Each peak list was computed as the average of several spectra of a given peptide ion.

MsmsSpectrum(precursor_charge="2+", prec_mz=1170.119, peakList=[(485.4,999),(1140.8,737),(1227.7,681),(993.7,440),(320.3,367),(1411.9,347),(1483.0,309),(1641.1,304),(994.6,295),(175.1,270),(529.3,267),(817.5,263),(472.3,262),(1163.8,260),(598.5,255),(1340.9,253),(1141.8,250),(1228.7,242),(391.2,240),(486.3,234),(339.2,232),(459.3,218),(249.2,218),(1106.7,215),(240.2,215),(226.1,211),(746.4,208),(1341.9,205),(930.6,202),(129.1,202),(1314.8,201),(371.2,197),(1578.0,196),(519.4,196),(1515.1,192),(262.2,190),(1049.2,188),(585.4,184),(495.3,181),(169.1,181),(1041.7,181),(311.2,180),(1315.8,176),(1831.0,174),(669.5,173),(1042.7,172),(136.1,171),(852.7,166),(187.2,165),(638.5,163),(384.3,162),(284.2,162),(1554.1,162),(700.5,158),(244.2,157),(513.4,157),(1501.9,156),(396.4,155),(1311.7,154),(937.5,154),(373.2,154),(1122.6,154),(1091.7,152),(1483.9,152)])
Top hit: DAGVGGGGGASAAALSPILASSLGLNR - 99%
Modified residues: none; Chemical formula: C98H167N31O35; Calculated monoisotopic mass: 2338.2241 Da; Backbone bonds with an ion: 14 of 26; Order taken from the database: D1-A2, V4-A10, P17-I18, S21-L23, G24-N26
Annotation: y1 at 175.1, b2 at 187.2, b3-H2O at 226.1, b3 at 244.2, y3-H2O at 384.3, y4 at 459.3, y7 at 746.4, y8 at 817.5, y9 at 930.6, y11 at 1140.8, y11 isotope at 1141.8, y12 at 1227.7, y12 isotope at 1228.7, y13 at 1340.9, y13 isotope at 1341.9, y14 at 1411.9, y15 at 1483.0, y15 isotope at 1483.9, y16 at 1554.1, y17 at 1641.1

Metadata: The biological source of the sample is Zea mays. Fragment ions were generated by HCD. The fragment scans are low resolution (about ±0.5 m/z).